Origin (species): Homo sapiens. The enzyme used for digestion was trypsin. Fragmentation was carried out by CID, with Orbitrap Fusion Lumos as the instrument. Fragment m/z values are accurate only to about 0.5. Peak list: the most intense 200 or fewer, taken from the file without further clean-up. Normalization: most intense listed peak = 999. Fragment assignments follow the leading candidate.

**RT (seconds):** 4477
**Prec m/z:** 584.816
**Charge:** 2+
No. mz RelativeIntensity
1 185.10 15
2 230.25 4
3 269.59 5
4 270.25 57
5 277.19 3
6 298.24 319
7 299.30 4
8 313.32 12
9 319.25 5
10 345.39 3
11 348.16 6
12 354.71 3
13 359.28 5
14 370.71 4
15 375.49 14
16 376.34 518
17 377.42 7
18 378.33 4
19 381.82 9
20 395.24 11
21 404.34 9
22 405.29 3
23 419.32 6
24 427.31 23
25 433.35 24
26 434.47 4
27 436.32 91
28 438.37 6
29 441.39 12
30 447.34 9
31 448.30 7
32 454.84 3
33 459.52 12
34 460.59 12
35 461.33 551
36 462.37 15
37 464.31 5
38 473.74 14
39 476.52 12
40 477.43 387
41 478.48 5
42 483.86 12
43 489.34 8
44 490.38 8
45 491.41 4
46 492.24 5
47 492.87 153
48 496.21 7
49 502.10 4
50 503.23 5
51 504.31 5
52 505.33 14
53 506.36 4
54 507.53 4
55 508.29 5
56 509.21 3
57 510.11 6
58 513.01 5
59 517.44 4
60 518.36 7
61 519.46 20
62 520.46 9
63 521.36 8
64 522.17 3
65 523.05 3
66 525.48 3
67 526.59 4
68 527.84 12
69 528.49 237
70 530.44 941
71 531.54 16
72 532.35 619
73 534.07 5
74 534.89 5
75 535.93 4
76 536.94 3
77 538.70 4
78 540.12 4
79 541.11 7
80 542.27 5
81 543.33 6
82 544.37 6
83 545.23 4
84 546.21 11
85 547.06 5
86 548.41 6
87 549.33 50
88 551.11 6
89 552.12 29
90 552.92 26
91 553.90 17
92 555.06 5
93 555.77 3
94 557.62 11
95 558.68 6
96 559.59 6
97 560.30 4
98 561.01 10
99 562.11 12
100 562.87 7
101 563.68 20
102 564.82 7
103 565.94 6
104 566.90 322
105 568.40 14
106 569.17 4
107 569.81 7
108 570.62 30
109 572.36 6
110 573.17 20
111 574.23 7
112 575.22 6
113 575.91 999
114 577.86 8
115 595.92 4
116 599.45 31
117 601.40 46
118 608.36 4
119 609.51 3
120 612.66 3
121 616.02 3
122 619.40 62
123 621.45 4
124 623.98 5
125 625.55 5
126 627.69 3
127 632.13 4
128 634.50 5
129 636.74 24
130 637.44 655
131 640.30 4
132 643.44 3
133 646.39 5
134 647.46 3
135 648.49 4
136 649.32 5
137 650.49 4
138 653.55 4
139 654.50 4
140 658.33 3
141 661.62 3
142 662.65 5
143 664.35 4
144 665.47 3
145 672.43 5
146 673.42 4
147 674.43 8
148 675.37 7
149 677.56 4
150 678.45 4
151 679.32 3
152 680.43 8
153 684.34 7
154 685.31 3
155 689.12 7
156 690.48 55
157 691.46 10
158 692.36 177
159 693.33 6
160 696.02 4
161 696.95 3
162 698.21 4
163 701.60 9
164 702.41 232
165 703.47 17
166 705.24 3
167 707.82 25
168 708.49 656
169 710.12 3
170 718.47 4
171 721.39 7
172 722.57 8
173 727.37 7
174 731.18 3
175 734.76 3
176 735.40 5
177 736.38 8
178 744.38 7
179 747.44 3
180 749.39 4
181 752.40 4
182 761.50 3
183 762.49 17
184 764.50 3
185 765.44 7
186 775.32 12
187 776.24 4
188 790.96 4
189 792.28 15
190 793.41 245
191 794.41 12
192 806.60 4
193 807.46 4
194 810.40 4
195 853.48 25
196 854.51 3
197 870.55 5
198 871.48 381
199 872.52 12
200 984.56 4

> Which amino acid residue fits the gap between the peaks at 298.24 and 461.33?
The residue matching the gap of 163.09 is tyrosine (Y), residue mass 163.06.

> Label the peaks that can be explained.
376.34 → y1
477.43 → y2
637.44 → y3
708.49 → y4
871.48 → y5
436.32 → y5^2
492.87 → y6^2
528.49 → y7^2
298.24 → b3
461.33 → b4
532.35 → b5
692.36 → b6
793.41 → b7
619.40 → y3-H2O
690.48 → y4-H2O
853.48 → y5-H2O
427.31 → y5-H2O^2
519.46 → y7-H2O^2
270.25 → a3
433.35 → a4
575.91 → precursor-H2O^2
377.42 → y1 M+1
462.37 → b4 M+1
478.48 → y2 M+1
691.46 → y4-H2O M+1
693.33 → b6 M+1
794.41 → b7 M+1
854.51 → y5-H2O M+1
872.52 → y5 M+1

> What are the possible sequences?
[Acetyl]-AALYAC[Carbamidomethyl]TK[TMT6plex]
Confidence in the match: high, 99%

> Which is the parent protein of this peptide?
Protein FAM76A (FAM76A, Q8TAV0), residues 2 to 9.

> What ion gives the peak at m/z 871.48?
m/z 871.48 is assigned as y5, that is, the last 5 residues (YACTK), charge 1+.